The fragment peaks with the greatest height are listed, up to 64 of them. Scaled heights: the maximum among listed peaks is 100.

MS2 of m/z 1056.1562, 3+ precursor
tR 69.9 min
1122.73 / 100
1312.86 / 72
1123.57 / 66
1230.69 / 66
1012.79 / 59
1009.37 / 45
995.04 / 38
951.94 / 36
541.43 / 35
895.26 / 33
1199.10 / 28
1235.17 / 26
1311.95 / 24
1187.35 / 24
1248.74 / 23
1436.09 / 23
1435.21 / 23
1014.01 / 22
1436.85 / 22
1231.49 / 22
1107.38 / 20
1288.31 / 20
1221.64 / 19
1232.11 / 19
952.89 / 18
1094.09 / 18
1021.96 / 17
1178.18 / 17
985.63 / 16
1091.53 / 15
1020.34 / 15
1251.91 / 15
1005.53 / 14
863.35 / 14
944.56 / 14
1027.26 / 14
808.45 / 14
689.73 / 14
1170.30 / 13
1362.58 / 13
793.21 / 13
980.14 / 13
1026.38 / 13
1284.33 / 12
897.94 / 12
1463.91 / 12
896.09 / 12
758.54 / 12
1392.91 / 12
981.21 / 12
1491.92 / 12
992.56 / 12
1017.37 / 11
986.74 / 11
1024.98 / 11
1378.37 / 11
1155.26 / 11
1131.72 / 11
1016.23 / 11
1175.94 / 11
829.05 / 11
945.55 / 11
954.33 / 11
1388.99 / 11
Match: ALIDMYSEGVADLGEM[Oxidation]IM[Oxidation]HFPLC[Carbamidomethyl]PPAEK
Confidence: 90%
Alternatives: none
Mods: oxidation on M16, oxidation on M18 and carbamidomethylation on C23; Precursor mass error: -2.0 ppm; Explained intensity: 32%; Bond coverage: 11 of 27; Protein match: Glutathione S-transferase A1 (GSTA1, Q28035); Protein positions: 90-117; Species: Bos taurus; Measured neutral mass: 3165.447 Da; Residues whose order the peaks leave open: A1-L2, D4-Y6, V10-A11, G14-C23, P25-K28
Fragment matches:
m/z 541.43: y5
m/z 895.26: y15++
m/z 951.94: y16++
m/z 1009.37: y17++
m/z 1094.09: y19++
m/z 1122.73: y20++
m/z 1187.35: y21++
m/z 1230.69: y22++
m/z 1435.21: y25++
m/z 1491.92: y26++
m/z 995.04: y26+++
m/z 1362.58: b24++

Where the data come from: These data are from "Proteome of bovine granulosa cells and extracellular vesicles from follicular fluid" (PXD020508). The sample under study is from Bos taurus. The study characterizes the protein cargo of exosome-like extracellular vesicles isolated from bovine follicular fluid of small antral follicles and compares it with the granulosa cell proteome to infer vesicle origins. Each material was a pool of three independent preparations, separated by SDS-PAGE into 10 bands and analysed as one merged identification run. Conditions of this sample: material: granulosa cells; setting: small antral follicles 3-6 mm; extract: SDS-PAGE 10 bands, in-gel trypsin digest. Enzymatic digestion was performed using trypsin. MS instrument: LTQ Orbitrap Velos. Fragment tolerance: 0.5 m/z.